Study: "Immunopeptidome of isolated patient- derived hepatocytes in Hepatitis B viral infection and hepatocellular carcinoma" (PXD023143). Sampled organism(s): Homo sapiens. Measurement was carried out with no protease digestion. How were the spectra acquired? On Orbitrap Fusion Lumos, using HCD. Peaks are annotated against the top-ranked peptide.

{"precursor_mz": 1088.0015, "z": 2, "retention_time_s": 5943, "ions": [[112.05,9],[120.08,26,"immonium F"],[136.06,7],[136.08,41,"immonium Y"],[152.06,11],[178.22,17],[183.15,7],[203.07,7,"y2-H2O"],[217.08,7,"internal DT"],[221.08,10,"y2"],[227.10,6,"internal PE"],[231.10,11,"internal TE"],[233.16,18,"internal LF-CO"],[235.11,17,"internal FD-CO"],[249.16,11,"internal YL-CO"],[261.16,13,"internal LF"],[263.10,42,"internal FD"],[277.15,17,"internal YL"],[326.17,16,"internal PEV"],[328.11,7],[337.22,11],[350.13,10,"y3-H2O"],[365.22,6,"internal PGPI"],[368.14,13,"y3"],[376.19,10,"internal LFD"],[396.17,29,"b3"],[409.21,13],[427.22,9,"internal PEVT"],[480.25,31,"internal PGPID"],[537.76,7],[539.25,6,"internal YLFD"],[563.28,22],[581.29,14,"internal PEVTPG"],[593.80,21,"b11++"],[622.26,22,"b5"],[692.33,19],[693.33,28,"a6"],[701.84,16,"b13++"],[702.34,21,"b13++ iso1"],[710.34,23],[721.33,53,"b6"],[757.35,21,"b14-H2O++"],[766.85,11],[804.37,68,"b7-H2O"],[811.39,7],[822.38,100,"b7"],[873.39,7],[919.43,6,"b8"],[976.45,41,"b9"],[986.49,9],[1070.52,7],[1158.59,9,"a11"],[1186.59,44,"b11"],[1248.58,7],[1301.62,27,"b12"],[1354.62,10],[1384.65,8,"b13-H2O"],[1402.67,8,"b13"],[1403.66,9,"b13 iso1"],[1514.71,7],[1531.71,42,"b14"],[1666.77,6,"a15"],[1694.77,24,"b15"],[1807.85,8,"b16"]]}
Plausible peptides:
#1 (-17.03)-QFHPEVTPGPIDTEYLFDS	secure
PTMs: cyclisation to pyroglutamate on the N-terminus
Formula: C101H139N21O33
Bonds covered: 13 of 18
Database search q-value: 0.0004
Species: Homo sapiens
Observed mass: 2173.988 Da
Residues the ladder does not order: Q1-H3, P4-E5, P10-I11, D18-S19